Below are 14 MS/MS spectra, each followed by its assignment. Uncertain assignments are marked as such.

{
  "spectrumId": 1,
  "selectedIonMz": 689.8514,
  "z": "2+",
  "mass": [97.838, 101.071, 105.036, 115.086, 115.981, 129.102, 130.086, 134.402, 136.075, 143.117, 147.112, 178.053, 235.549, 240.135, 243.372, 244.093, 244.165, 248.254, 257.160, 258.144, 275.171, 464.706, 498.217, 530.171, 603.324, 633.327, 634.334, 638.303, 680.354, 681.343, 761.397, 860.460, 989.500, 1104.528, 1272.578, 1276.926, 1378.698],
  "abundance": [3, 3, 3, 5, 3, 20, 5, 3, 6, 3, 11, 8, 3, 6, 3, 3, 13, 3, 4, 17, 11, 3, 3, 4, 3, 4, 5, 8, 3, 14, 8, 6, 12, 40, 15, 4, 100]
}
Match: [+57.0215]-LRFESAVEDQK, possible, 45% / LRFE[+57.0215]SAVEDQK, unlikely, 25%
Too few site-determining ions to place the modification firmly.
What each peak is (best match):
* 1378.698 = precursor
* 1104.528 = b9
* 129.102 = y1-H2O
* 258.144 = y2-NH3
* 989.500 = b8
* 147.112 = y1
* 275.171 = y2
* 761.397 = b6
* 860.460 = b7
* 130.086 = y1-NH3
* 257.160 = y2-H2O
* 603.324 = b4
* 143.117 = a1
* 101.071 = imm Q

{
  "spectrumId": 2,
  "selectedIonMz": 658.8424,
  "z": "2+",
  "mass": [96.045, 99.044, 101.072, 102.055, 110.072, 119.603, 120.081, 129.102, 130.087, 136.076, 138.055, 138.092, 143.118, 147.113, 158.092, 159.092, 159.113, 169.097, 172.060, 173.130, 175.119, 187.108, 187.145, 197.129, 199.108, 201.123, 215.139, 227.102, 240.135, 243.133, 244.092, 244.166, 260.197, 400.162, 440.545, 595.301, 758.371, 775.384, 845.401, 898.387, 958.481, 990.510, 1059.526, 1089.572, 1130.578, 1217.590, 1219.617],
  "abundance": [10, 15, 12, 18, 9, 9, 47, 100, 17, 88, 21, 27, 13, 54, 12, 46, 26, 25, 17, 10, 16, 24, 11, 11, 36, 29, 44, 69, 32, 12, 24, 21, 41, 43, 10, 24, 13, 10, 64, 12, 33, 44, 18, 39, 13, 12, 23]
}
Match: VSATLSYYD[+57.0215]IK, likely, 75%
What each peak is:
* 129.102 = y1-H2O
* 136.076 = imm Y
* 845.401 = y6
* 147.113 = y1
* 260.197 = y2
* 958.481 = y7
* 240.135 = b3-H2O
* 159.113 = a2
* 169.097 = b2-H2O
* 187.108 = b2
* 595.301 = y4
* 1059.526 = y8
* 130.087 = y1-NH3
* 758.371 = y5
* 1130.578 = y9
* 1217.590 = y10

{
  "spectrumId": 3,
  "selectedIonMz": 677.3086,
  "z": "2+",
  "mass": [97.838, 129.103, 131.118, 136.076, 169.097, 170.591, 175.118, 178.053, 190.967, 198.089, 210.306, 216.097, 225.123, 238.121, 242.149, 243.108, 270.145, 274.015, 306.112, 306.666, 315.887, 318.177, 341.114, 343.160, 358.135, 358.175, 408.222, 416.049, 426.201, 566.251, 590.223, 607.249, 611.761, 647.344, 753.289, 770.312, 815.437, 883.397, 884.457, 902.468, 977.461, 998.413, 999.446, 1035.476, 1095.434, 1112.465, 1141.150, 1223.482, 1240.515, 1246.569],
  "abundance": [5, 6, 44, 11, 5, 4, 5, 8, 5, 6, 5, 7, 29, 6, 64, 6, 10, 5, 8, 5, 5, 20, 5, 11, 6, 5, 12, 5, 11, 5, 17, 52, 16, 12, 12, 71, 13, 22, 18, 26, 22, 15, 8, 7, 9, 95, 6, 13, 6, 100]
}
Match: IQNDIYC[+57.0215]E[+57.0215]NK, unlikely, 35%
What each peak is:
* 1112.465 = y8
* 770.312 = y5
* 242.149 = b2
* 607.249 = y4
* 225.123 = b2-NH3
* 883.397 = y6
* 590.223 = y4-NH3
* 611.761 = y9-H2O 2+
* 998.413 = y7
* 753.289 = y5-NH3
* 343.160 = internal NDI
* 136.076 = imm Y
* 1095.434 = y8-NH3
* 358.135 = internal QND
* 1240.515 = y9
* 129.103 = y1-H2O
* 243.108 = internal QN

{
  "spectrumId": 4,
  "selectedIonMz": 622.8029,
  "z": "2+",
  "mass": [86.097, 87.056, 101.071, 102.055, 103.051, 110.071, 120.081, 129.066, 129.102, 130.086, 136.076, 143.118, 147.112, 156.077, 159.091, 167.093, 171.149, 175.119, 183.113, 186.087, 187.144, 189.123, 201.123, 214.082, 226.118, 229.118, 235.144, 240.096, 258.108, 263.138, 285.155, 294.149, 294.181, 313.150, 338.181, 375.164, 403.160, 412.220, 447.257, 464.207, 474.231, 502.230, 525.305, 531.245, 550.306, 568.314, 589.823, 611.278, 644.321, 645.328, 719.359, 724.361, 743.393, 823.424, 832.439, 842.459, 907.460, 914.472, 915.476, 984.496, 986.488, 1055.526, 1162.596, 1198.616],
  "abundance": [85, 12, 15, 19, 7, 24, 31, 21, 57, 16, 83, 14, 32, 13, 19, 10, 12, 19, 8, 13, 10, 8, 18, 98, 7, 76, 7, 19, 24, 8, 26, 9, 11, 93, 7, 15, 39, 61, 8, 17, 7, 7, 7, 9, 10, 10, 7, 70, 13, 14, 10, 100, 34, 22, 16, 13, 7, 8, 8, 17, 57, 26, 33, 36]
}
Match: EQYVLFSSDR selected as M+1, confident, 99%
What each peak is:
* 724.361 = y6
* 86.097 = imm L/I
* 136.076 = imm Y
* 611.278 = y5
* 412.220 = y7 2+
* 986.488 = y8
* 403.160 = b3-H2O
* 120.081 = imm F
* 258.108 = b2
* 823.424 = y7
* 240.096 = b2-H2O
* 102.055 = a1
* 175.119 = y1
* 464.207 = y4
* 101.071 = imm Q
* 447.257 = internal VLFS
* 263.138 = internal YV
* 502.230 = b4-H2O
* 235.144 = internal YV-CO

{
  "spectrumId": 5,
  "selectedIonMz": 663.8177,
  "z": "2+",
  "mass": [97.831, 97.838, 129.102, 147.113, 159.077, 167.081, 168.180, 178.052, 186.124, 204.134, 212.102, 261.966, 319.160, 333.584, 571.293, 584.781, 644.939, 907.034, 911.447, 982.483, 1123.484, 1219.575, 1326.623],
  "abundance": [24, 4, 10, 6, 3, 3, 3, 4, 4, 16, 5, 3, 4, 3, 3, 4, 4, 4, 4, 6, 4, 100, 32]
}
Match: GTADAGE[+57.0215]HIVDGK, unlikely, 35% / GTADAGEH[+57.0215]IVDGK, unlikely, 35%
Too few site-determining ions to place the modification firmly.
What each peak is (best match):
* 1326.623 = precursor
* 204.134 = y2
* 129.102 = y1-H2O
* 982.483 = y9
* 147.113 = y1
* 212.102 = b3-H2O
* 584.781 = y11 2+
* 911.447 = y8
* 319.160 = y3
* 1123.484 = b11
* 186.124 = y2-H2O
* 159.077 = b2

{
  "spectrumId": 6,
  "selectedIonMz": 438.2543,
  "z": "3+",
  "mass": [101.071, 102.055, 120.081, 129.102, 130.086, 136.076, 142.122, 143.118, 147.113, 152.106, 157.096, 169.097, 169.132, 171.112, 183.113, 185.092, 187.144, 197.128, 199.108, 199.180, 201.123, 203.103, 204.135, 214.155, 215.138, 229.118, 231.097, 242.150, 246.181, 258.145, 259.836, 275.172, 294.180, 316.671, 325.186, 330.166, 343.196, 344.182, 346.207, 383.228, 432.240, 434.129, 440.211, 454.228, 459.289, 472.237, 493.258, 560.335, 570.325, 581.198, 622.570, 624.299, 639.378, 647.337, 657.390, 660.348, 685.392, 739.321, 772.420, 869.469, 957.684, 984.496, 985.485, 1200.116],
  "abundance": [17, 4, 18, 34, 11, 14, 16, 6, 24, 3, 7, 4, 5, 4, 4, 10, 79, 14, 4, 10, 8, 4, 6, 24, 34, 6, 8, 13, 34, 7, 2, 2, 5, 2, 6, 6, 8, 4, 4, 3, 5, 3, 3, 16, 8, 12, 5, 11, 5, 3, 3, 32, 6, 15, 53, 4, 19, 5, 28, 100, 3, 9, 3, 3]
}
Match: [+57.0215]-AITEIAPTIAQK, likely, 75%
What each peak is:
* 657.390 = y6
* 129.102 = y1-H2O
* 214.155 = a2
* 147.113 = y1
* 101.071 = a1
* 454.228 = b4-H2O
* 242.150 = b2
* 472.237 = b4
* 560.335 = y5
* 130.086 = y1-NH3
* 459.289 = y4
* 343.196 = b3
* 258.145 = y2-NH3
* 325.186 = b3-H2O
* 639.378 = y6-H2O
* 344.182 = internal ITE
* 346.207 = y3
* 102.055 = imm E
* 383.228 = internal IAPT
* 275.172 = y2

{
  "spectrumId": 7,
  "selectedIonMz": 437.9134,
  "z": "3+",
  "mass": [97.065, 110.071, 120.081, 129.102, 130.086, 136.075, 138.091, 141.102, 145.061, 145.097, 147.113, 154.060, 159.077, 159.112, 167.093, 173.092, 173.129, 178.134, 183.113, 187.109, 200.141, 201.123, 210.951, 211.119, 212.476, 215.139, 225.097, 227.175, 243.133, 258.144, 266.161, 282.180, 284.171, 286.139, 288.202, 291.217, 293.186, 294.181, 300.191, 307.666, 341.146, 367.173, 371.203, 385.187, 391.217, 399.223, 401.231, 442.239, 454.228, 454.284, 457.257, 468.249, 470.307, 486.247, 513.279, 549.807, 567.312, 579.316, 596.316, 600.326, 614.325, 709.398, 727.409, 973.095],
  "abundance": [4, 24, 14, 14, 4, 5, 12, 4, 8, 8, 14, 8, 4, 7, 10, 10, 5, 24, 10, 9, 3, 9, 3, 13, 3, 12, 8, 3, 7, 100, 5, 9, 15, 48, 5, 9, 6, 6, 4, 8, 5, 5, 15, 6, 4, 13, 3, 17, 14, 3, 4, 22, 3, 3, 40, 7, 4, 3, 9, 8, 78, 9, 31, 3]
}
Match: [+57.0215]-DLLSVLTAASHK, possible, 60% / D[+57.0215]LLSVLTAASHK, unlikely, 15%
Too few site-determining ions to place the modification firmly.
What each peak is (best match):
* 258.144 = a2
* 614.325 = y6
* 286.139 = b2
* 513.279 = y5
* 727.409 = y7
* 110.071 = imm H
* 468.249 = b4-H2O
* 442.239 = y4
* 284.171 = y2
* 371.203 = y3
* 129.102 = y1-H2O
* 147.113 = y1
* 399.223 = b3
* 215.139 = internal LT
* 183.113 = internal LS-H2O
* 173.092 = internal TA
* 201.123 = internal LS
* 187.109 = internal SV
* 596.316 = y6-H2O
* 282.180 = internal LSV-H2O
* 709.398 = y7-H2O
* 225.097 = internal SH
* 307.666 = y6 2+
* 145.097 = internal TA-CO
* 145.061 = a1
* 159.112 = internal SV-CO
* 266.161 = y2-H2O
* 173.129 = internal LS-CO
* 367.173 = internal AASH
* 159.077 = internal AS
* 130.086 = y1-NH3
* 300.191 = internal LSV
* 457.257 = y9 2+
* 567.312 = b5-H2O
* 227.175 = internal LL

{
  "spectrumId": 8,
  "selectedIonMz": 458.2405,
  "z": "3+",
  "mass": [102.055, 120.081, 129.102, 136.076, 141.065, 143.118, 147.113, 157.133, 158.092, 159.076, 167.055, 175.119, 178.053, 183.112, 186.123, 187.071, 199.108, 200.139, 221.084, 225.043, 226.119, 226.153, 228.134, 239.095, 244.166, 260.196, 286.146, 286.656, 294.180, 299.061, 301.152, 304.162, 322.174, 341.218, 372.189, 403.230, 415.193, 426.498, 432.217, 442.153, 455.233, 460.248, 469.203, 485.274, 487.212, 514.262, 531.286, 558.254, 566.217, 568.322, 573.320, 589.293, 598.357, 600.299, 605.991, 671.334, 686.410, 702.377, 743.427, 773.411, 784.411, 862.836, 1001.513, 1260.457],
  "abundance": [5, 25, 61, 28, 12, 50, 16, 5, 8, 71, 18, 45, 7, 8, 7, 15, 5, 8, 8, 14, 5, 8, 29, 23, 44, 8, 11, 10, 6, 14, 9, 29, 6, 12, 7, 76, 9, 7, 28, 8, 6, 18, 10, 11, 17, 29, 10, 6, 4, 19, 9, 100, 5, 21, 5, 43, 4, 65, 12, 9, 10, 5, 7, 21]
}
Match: DAGKDIALE[+57.0215]VER, likely, 70%
What each peak is:
* 589.293 = y4
* 403.230 = y3
* 159.076 = a2
* 702.377 = y5
* 175.119 = y1
* 671.334 = b7
* 304.162 = y2
* 600.299 = b6
* 487.212 = b5
* 187.071 = b2
* 286.146 = y2-H2O
* 469.203 = b5-H2O
* 784.411 = b8
* 773.411 = y6
* 301.152 = internal GKD
* 158.092 = y1-NH3
* 186.123 = internal GK
* 1001.513 = y8
* 372.189 = b4
* 102.055 = imm E

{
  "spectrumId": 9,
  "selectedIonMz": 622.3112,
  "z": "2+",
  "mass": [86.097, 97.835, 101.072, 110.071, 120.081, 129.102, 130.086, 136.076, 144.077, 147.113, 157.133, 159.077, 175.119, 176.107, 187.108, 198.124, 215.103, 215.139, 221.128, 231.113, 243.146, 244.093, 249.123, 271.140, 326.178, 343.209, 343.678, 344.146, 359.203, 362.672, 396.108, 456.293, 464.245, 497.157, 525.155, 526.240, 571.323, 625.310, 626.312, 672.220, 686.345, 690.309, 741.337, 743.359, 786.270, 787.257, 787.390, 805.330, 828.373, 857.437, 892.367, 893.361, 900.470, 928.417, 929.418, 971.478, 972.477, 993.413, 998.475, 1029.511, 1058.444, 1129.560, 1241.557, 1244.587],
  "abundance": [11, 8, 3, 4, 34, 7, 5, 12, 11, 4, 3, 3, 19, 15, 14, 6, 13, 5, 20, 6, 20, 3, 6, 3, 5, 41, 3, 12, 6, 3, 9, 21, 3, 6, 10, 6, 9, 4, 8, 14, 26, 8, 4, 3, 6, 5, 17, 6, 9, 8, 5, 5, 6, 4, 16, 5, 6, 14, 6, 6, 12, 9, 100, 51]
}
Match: DVEITPEE[+57.0215]VR, unlikely, 35% / DVEITPE[+57.0215]EVR, unlikely, 35%
Too few site-determining ions to place the modification firmly.
What each peak is (best match):
* 686.345 = y5
* 175.119 = y1
* 787.390 = y6
* 187.108 = a2
* 215.103 = b2
* 344.146 = b3
* 86.097 = imm L/I
* 1029.511 = y8
* 900.470 = y7
* 343.678 = y5 2+

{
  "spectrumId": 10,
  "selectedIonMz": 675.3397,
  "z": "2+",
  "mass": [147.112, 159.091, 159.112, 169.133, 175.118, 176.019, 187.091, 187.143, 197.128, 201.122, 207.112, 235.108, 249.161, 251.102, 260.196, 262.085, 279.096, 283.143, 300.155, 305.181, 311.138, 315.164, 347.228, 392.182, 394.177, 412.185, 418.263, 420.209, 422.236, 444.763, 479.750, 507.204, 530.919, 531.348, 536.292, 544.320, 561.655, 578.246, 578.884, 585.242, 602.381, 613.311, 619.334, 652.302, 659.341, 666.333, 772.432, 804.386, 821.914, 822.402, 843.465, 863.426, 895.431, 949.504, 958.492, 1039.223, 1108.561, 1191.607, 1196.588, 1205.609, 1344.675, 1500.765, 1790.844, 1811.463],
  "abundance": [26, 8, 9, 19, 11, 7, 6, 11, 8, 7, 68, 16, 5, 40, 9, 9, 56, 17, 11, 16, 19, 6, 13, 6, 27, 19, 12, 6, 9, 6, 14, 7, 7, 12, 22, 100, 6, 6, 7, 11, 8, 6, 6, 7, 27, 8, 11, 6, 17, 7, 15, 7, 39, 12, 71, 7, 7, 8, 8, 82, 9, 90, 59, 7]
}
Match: DYIDALDPSK[+57.0215]R, likely, 70%
What each peak is:
* 544.320 = y4
* 958.492 = y8
* 279.096 = b2
* 251.102 = a2
* 659.341 = y5
* 536.292 = y9 2+
* 843.465 = y7
* 479.750 = y8 2+
* 772.432 = y6
* 300.155 = internal IDA
* 175.118 = y1
* 422.236 = y7 2+
* 666.333 = precursor-H2O 2+
* 507.204 = b4
* 392.182 = b3
* 578.246 = b5

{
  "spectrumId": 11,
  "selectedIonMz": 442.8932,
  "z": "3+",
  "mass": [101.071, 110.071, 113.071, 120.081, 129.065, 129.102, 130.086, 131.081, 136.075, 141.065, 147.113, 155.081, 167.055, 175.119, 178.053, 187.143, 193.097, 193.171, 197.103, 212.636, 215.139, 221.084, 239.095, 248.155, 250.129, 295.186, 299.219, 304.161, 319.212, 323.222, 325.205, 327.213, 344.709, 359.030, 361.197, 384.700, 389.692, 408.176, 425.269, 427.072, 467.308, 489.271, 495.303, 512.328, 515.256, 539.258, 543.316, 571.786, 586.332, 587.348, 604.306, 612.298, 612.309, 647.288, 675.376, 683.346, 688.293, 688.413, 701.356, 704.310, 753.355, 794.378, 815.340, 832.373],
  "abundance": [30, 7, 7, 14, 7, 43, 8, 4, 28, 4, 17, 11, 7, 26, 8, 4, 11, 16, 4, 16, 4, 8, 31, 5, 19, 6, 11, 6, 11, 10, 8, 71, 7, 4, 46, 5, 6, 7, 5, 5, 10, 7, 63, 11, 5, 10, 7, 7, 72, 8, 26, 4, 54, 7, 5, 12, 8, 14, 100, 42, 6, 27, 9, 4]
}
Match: [+57.0215]-RIPAQGGNDWR, likely, 75%
What each peak is:
* 327.213 = b2
* 495.303 = b4
* 361.197 = y2
* 704.310 = y6
* 101.071 = imm Q
* 175.119 = y1
* 212.636 = b3 2+
* 299.219 = a2
* 467.308 = a4
* 815.340 = y7-NH3
* 647.288 = y5
* 408.176 = y7-NH3 2+
* 248.155 = b4 2+
* 832.373 = y7

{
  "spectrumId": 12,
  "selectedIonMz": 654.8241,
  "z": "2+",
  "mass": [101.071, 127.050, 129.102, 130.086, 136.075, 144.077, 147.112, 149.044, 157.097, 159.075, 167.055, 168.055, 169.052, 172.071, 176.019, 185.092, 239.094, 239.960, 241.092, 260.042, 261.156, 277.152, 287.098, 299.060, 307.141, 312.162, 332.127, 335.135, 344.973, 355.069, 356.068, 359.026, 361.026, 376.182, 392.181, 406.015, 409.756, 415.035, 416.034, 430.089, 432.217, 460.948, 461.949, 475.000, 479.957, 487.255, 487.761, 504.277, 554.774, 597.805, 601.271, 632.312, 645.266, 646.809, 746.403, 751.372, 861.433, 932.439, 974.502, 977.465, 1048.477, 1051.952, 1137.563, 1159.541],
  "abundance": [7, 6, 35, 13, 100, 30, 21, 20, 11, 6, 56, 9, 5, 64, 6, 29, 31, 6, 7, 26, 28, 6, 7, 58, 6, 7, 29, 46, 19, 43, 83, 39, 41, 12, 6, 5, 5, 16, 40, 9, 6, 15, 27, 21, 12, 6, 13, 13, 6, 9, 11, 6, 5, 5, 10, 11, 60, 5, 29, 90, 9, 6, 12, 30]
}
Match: [+57.0215]-GGYIDELKDNK, probable, 85%
What each peak is:
* 136.075 = imm Y
* 172.071 = b2
* 861.433 = y7
* 335.135 = b3
* 129.102 = y1-H2O
* 144.077 = a2
* 261.156 = y2
* 147.112 = y1
* 130.086 = y1-NH3
* 504.277 = y4
* 487.761 = y8 2+
* 376.182 = y3
* 746.403 = y6
* 597.805 = y10 2+
* 307.141 = a3
* 487.255 = y4-NH3
* 392.181 = internal YID

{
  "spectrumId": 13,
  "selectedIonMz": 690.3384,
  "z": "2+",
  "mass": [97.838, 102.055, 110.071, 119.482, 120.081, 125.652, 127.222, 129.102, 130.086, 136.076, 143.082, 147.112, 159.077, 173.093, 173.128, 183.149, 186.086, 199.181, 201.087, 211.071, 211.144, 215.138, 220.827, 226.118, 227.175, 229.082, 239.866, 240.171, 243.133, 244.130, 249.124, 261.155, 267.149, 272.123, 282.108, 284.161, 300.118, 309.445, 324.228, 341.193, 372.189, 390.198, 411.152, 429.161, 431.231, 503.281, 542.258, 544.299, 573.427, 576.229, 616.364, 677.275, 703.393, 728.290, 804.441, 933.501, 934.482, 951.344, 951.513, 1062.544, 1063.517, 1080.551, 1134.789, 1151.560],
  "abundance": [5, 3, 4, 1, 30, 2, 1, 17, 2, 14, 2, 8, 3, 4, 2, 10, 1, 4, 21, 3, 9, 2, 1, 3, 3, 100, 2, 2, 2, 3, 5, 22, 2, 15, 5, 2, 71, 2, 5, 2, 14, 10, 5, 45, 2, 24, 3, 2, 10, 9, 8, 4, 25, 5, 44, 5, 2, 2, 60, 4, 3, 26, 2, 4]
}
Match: [+27.9949]-EAAEFTSLLENK, probable, 90%
What each peak is:
* 229.082 = b2
* 300.118 = b3
* 951.513 = y8
* 429.161 = b4
* 804.441 = y7
* 120.081 = imm F
* 1080.551 = y9
* 703.393 = y6
* 503.281 = y4
* 261.155 = y2
* 201.087 = a2
* 129.102 = y1-H2O
* 272.123 = a3
* 372.189 = y3-H2O
* 390.198 = y3
* 576.229 = b5
* 616.364 = y5
* 147.112 = y1
* 282.108 = b3-H2O
* 249.124 = internal FT
* 411.152 = b4-H2O
* 933.501 = y8-H2O
* 677.275 = b6
* 1062.544 = y9-H2O
* 199.181 = internal LL-CO
* 1063.517 = y9-NH3
* 227.175 = internal LL
* 102.055 = imm E
* 211.071 = b2-H2O
* 244.130 = y2-NH3
* 934.482 = y8-NH3
* 130.086 = y1-NH3
* 243.133 = internal LE
* 215.138 = internal LE-CO
* 143.082 = internal AA

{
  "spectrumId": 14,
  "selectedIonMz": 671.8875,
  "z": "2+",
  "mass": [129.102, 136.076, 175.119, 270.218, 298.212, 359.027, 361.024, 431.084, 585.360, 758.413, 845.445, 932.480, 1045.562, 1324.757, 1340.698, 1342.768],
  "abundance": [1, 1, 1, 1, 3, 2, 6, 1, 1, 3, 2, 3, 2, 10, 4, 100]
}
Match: TIGLISVD[+57.0215]PSKR, unlikely, 30% / TIGLISVDPSK[+57.0215]R, unlikely, 5%
Too few site-determining ions to place the modification firmly.
What each peak is (best match):
* 1342.768 = precursor
* 758.413 = y6
* 845.445 = y7
* 585.360 = b6
* 175.119 = y1

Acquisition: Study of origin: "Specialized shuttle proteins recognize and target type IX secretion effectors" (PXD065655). Source species: Flavobacterium johnsoniae. The proteins were cleaved with trypsin. MS/MS acquired on Q Exactive Plus. These are deconvoluted peaks, so an ion of higher charge, the precursor included, can appear at its 1+ m/z.